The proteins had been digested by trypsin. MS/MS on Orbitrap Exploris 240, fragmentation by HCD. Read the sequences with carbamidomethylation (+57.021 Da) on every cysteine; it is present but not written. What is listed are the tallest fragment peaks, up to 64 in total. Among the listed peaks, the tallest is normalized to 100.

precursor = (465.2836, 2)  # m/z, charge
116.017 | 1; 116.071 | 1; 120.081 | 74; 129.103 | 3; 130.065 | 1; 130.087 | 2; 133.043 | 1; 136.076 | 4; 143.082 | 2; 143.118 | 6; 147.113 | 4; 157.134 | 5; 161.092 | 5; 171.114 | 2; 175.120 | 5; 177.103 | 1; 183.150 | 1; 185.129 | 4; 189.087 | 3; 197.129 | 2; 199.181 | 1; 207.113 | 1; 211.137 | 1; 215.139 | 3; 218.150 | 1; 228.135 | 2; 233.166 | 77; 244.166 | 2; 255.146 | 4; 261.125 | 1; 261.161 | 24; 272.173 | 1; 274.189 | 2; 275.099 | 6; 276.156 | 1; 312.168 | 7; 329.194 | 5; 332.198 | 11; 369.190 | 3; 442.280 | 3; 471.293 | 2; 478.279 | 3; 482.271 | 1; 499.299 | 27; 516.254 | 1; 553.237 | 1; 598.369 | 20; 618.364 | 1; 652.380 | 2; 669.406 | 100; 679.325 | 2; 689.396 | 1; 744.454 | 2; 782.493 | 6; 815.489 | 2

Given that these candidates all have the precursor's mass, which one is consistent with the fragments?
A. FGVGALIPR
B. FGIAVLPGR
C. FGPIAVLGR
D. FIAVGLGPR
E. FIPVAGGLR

Best fit: D
Matched b and y ions stand at 3 for A, 4 for B, 2 for C, 10 for D and 4 for E.

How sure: confident
Labelled peaks:
175.120  y1
272.173  y2
329.194  y3
442.280  y4
499.299  y5
598.369  y6
669.406  y7
782.493  y8
261.161  b2
332.198  b3
255.146  y2-NH3
312.168  y3-NH3
482.271  y5-NH3
652.380  y7-NH3
233.166  a2
143.118  internal AV-CO
157.134  internal IA-CO
171.114  internal AV
185.129  internal IA
228.135  internal AVG
120.081  imm F